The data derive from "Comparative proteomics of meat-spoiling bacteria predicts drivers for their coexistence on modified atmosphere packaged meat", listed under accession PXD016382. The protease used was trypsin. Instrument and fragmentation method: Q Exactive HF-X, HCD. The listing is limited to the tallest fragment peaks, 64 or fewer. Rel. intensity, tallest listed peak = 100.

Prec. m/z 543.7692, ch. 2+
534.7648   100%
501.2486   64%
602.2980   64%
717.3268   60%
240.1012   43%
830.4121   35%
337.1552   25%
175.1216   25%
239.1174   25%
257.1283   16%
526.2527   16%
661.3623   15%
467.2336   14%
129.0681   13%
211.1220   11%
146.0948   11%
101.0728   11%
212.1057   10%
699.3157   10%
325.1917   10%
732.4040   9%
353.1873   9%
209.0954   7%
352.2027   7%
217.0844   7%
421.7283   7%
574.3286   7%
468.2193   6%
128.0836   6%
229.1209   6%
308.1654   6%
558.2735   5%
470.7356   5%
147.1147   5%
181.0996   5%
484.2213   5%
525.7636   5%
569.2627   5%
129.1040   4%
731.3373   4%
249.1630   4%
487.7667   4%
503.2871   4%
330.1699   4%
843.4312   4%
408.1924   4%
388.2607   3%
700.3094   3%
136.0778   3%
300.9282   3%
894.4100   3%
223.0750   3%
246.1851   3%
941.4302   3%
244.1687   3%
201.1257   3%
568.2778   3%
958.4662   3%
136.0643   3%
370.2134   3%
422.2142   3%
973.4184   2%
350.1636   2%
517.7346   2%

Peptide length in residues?
9 residues long.

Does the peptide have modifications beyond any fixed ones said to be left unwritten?
Modifications to report: none.

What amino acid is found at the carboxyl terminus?
Arginine, written R.

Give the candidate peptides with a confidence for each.
* QQIDTPNDR: secure

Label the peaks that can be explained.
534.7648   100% p-H2O++
501.2486   64% y4
602.2980   64% y5
717.3268   60% y6
240.1012   43% b2-NH3
830.4121   35% y7
337.1552   25% ?
175.1216   25% y1
239.1174   25% b2-H2O
257.1283   16% b2
526.2527   16% ?
661.3623   15% ?
467.2336   14% b4-H2O
129.0681   13% ?
211.1220   11% ?
146.0948   11% ?
101.0728   11% a1
212.1057   10% int. PN
699.3157   10% y6-H2O
325.1917   10% ?
732.4040   9% ?
353.1873   9% b3-NH3
209.0954   7% ?
352.2027   7% b3-H2O
217.0844   7% int. DT
421.7283   7% ?
574.3286   7% ?
468.2193   6% b4-NH3
128.0836   6% ?
229.1209   6% int. ID
308.1654   6% ?
558.2735   5% ?
470.7356   5% y8-H2O++
147.1147   5% ?
181.0996   5% ?
484.2213   5% y4-NH3
525.7636   5% ?
569.2627   5% b5-NH3
129.1040   4% ?
731.3373   4% ?
249.1630   4% ?
487.7667   4% ?
503.2871   4% ?
330.1699   4% int. IDT
843.4312   4% ?
408.1924   4% ?
388.2607   3% ?
700.3094   3% ?
136.0778   3% ?
300.9282   3% ?
894.4100   3% b8-H2O
223.0750   3% ?
246.1851   3% ?
941.4302   3% ?
244.1687   3% ?
201.1257   3% int. ID-CO
568.2778   3% b5-H2O
958.4662   3% y8
136.0643   3% ?
370.2134   3% b3
422.2142   3% ?
973.4184   2% ?
350.1636   2% y6-H2O++
517.7346   2% ?
Probable co-eluting peptide: EPQASADAAVK [z=2] - 147.1147 = y1, 246.1851 = y2, 388.2607 = y4, 503.2871 = y5, 574.3286 = y6, 661.3623 = y7, 732.4040 = y8